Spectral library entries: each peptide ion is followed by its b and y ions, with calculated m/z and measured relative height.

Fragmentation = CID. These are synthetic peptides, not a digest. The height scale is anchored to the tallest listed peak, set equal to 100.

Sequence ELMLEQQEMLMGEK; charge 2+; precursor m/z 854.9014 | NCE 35
243.134 5 b2
276.155 2 y2
333.177 42 y3
374.174 22 b3
419.196 1 y7^2
464.217 52 y4
483.225 1 y8^2
487.258 9 b4
547.254 2 y9^2
577.301 42 y5
611.776 3 y10^2
616.301 17 b5
668.318 27 y11^2
708.342 43 y6
733.838 82 y12^2
744.360 14 b6
790.380 4 y13^2
837.384 95 y7
872.418 10 b7
965.443 62 y8
1001.461 18 b8
1093.502 91 y9
1132.501 19 b9
1222.544 100 y10
1245.585 27 b10
1335.628 44 y11
1376.626 33 b11
1433.647 4 b12
1466.669 8 y12
1562.690 11 b13

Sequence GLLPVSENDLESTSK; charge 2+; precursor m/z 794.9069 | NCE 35
234.145 1 y2
284.197 2 b3
335.193 1 y3
381.250 1 b4
422.225 2 y4
480.318 1 b5
551.267 1 y5
555.251 1 y10^2
567.350 1 b6
604.786 1 y11^2
653.312 100 y12^2
664.351 1 y6
696.393 1 b7
709.854 15 y13^2
766.396 1 y14^2
779.378 1 y7
810.436 1 b8
893.421 3 y8
925.463 1 b9
1022.464 3 y9
1038.547 1 b10
1109.496 9 y10
1167.589 2 b11
1208.564 1 y11
1254.621 1 b12
1305.617 17 y12
1355.669 1 b13
1418.701 1 y13
1442.701 1 b14

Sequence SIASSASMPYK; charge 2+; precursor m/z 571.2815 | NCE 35
201.123 26 b2
272.160 15 b3
310.176 2 y2
313.154 1 y5^2
348.673 1 y6^2
359.193 6 b4
392.189 1 y7^2
407.229 41 y3
446.225 5 b5
471.223 11 y9^2
517.262 9 b6
527.766 7 y10^2
538.269 23 y4
604.294 8 b7
625.301 26 y5
696.339 27 y6
735.334 12 b8
783.371 24 y7
832.387 1 b9
870.403 36 y8
941.440 100 y9
995.450 7 b10
1054.524 1 y10

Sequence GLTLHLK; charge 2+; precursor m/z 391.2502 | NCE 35
147.113 5 y1
171.113 16 b2
255.674 1 y4^2
260.197 12 y2
272.160 9 b3
306.197 29 y5^2
318.197 1 b6^2
362.739 5 y6^2
385.245 1 b4
397.256 5 y3
510.340 22 y4
522.303 10 b5
611.388 100 y5
635.388 10 b6
724.472 1 y6

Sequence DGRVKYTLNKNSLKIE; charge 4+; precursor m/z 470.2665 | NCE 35
148.060 6 y1
165.082 1 b3^2
173.056 1 b2
186.112 1 b5^3
195.123 1 y3^2
214.616 1 b4^2
240.466 1 b6^3
261.145 7 y2
274.149 1 b7^3
277.836 1 y7^3
278.664 3 b5^2
295.181 3 y5^2
311.843 1 b8^3
329.157 10 b3
352.203 6 y6^2
353.545 1 y9^3
360.195 21 b6^2
387.228 26 y10^3
389.239 11 y3
392.556 5 b10^3
410.719 5 b7^2
416.250 5 y7^2
428.225 9 b4
430.570 13 b11^3
441.582 100 y11^3
459.581 4 b12^3
473.272 3 y8^2
484.280 2 y12^3
497.276 3 b13^3
502.324 16 y4
517.303 2 y13^3
524.283 5 b9^2
529.814 27 y9^2
539.974 23 b14^3
556.320 34 b5
580.338 28 y10^2
588.330 75 b10^2
588.344 75 y15^3
589.356 40 y5
645.352 3 b11^2
661.869 13 y11^2
703.398 11 y6
719.383 3 b6
725.917 1 y12^2
745.410 3 b13^2
775.451 1 y13^2
809.457 2 b14^2
820.431 1 b7
831.493 1 y7
853.502 1 y14^2
933.515 1 b8
945.536 1 y8
1047.558 1 b9
1058.620 1 y9
1159.668 1 y10
1175.653 1 b10

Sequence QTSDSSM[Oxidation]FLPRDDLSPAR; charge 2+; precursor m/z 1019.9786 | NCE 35
343.209 1 y3
430.241 1 y4
432.173 1 b4
513.770 1 y9^2
519.205 1 b5
543.325 8 y5
570.312 2 y10^2
606.237 1 b6
633.793 1 b11^2
658.352 8 y6
691.306 1 b12^2
717.364 1 y12^2
753.272 2 b7
760.880 2 y13^2
773.379 2 y7
804.396 27 y14^2
805.362 3 b14^2
848.878 2 b15^2
929.480 4 y8
955.949 100 y17^2
1013.424 1 b9
1026.533 1 y9
1139.617 1 y10
1286.685 1 y11
1381.605 4 b12
1433.721 1 y12
1496.632 4 b13
1607.785 1 y14
1609.716 1 b14
1696.748 1 b15
1722.812 1 y15
1864.838 1 b17
1910.891 1 y17

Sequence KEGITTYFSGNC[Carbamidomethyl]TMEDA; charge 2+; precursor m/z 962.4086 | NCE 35
315.166 1 b3
334.124 1 y3
428.250 8 b4
465.165 4 y4
514.258 2 b9^2
529.298 6 b5
566.213 3 y5
630.346 10 b6
679.806 2 b12^2
726.243 12 y6
730.330 5 b13^2
793.409 30 b7
795.850 10 b14^2
840.286 6 y7
860.371 25 b15^2
897.308 8 y8
917.885 100 b16^2
940.477 36 b8
984.340 14 y9
1027.510 14 b9
1084.531 6 b10
1131.408 25 y10
1198.574 10 b11
1294.471 13 y11
1358.604 6 b12
1395.519 6 y12
1459.652 6 b13
1496.567 5 y13
1590.693 8 b14
1609.651 1 y14
1666.672 4 y15
1719.735 1 b15
1795.715 1 y16

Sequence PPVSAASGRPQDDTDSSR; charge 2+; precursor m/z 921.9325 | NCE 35
262.151 1 y2
294.181 2 b3
349.183 53 y3
381.213 2 b4
412.225 1 b9^2
452.250 2 b5
464.210 3 y4
510.715 1 y9^2
523.287 2 b6
565.258 59 y5
582.294 3 b12^2
588.766 1 y10^2
610.320 2 b7
617.276 1 y11^2
639.807 3 b13^2
660.792 1 y12^2
667.341 1 b8
680.285 79 y6
690.331 1 b14^2
696.311 1 y13^2
731.829 1 y14^2
747.845 6 b15^2
775.346 4 y15^2
791.361 1 b16^2
795.312 8 y7
823.442 19 b9
824.880 9 y16^2
834.877 3 b17^2
873.406 9 y17^2
923.370 1 y8
1020.423 26 y9
1048.553 5 b11
1163.580 100 b12
1176.524 1 y10
1233.545 1 y11
1278.607 73 b13
1320.578 1 y12
1379.655 2 b14
1391.615 1 y13
1462.652 1 y14
1494.682 60 b15
1549.684 1 y15
1581.714 1 b16
1648.752 1 y16
1668.746 3 b17